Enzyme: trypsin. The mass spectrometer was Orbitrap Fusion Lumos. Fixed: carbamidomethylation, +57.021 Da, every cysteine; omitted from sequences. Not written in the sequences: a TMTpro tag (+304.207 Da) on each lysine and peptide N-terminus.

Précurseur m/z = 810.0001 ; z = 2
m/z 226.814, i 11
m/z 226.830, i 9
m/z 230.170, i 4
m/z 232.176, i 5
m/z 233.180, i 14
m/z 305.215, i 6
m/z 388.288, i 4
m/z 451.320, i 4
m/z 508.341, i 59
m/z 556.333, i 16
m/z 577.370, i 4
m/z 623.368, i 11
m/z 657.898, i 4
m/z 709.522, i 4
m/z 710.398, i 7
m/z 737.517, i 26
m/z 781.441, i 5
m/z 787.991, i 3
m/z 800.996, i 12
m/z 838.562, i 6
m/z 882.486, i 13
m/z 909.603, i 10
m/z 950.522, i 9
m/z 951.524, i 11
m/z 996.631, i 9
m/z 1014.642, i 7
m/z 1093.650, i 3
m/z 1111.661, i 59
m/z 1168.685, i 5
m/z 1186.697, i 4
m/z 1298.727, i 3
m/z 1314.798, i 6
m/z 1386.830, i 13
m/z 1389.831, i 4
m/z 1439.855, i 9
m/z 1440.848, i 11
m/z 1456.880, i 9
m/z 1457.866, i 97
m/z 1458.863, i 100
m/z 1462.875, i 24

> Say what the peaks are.
y1 = 451.320; y2 = 508.341; y3 = 623.368; y4 = 710.398; y5 = 781.441; y6 = 882.486; b1 = 737.517; b2 = 838.562; b3 = 909.603; b4 = 996.631; b5 = 1111.661; b5²⁺ = 556.333; b6 = 1168.685; b5-H2O = 1093.650; a1 = 709.522; prec-H2O²⁺ = 800.996; whole tag = 305.215

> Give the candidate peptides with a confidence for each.
KTASN(deam)GK (confidence 99%)

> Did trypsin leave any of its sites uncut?
After K1; 1 in total.